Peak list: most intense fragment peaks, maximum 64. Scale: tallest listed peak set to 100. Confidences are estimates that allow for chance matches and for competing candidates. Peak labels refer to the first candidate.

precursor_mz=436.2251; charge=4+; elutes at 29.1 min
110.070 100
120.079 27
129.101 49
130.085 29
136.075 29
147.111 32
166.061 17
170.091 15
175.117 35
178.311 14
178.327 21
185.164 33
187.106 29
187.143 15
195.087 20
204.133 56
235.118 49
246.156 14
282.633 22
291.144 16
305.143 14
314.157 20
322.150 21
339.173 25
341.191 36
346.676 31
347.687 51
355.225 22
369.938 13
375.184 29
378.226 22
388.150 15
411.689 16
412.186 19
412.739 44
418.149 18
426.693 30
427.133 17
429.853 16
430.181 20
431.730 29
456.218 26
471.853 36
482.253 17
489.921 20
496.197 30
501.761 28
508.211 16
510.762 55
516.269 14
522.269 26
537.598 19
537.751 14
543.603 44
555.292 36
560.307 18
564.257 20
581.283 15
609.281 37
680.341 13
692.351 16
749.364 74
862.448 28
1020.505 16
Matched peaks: {"147.111": "y1", "204.133": "y2", "341.191": "y3", "456.218": "y4", "555.292": "y5", "692.351": "y6", "346.676": "y6(2+)", "749.364": "y7", "375.184": "y7(2+)", "862.448": "y8", "431.730": "y8(2+)", "482.253": "y9(2+)", "1020.505": "y10", "510.762": "y10(2+)", "543.603": "y15(3+)", "609.281": "b5", "305.143": "b5(2+)", "129.101": "y1-H2O", "130.085": "y1-NH3", "187.106": "y2-NH3", "501.761": "y10-H2O(2+)", "581.283": "a5", "195.087": "int(GH)", "235.118": "int(PH)", "496.197": "int(PHM[Oxidation]N)", "110.070": "H immonium"}
Putative peptide: LPHM[Oxidation]NIGTIGHVDHGK
Est. probability: 0.99
Runners-up: n/a
Modifications: oxidation on M4; Monoisotopic mass: 1740.8730 Da; Cleavages seen: 12 of 15; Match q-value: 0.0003; Order not fixed by the main ion series: P2-N5

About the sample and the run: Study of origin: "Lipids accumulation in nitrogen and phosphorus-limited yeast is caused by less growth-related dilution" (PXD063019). The study's record names Yarrowia lipolytica and Rhodotorula toruloides. The sample: strain: IFO0880; material: cells; method: label-free data-dependent acquisition, Orbitrap Fusion Lumos. Protein cleavage by trypsin. How were the ions fragmented? By HCD.